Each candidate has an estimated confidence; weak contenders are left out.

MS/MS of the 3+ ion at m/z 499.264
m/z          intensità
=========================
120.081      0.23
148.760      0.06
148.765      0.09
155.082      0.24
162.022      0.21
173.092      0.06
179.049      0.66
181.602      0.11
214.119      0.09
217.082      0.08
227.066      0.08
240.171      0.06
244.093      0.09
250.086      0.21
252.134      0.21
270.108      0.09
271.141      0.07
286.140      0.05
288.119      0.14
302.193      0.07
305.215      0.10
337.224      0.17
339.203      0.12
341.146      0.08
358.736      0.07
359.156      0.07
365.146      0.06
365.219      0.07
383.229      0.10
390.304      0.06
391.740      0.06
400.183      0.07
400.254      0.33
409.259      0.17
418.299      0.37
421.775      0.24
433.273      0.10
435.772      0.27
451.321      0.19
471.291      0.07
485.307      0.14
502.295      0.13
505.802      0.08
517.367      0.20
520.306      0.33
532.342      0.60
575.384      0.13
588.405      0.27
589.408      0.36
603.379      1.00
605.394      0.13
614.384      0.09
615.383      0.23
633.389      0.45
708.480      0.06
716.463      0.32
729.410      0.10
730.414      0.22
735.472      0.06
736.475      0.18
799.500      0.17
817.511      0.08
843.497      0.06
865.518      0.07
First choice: [TMTpro]-INALTAASEAAC[Carbamidomethyl], probability 99%
Intensity explained: 36%; Bonds covered: 7 of 11; Peptide ends: one end was not made by the enzyme; Stretches of unproven order: A6-A10
What each peak is:
179.049 y(1)
250.086 y(2)
270.108 ASE-H2O internal
288.119 ASE internal
305.215 tag ion
359.156 AASE internal
390.304 a(1)
418.299 b(1)
532.342 b(2)
575.384 a(3)
603.379 b(3)
716.463 b(4)
799.500 b(5)-H2O
817.511 b(5)

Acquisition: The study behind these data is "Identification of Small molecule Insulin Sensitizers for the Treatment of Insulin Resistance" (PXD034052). Organism of origin: Mus musculus. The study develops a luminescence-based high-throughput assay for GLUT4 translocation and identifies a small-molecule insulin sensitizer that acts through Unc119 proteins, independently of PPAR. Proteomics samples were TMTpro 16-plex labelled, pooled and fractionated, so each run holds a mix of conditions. Conditions of this sample: multiplex: pooled TMTpro-16plex channels of mixed experimental conditions. Protein cleavage by trypsin. Note that the data were acquired on Orbitrap Eclipse with HCD fragmentation.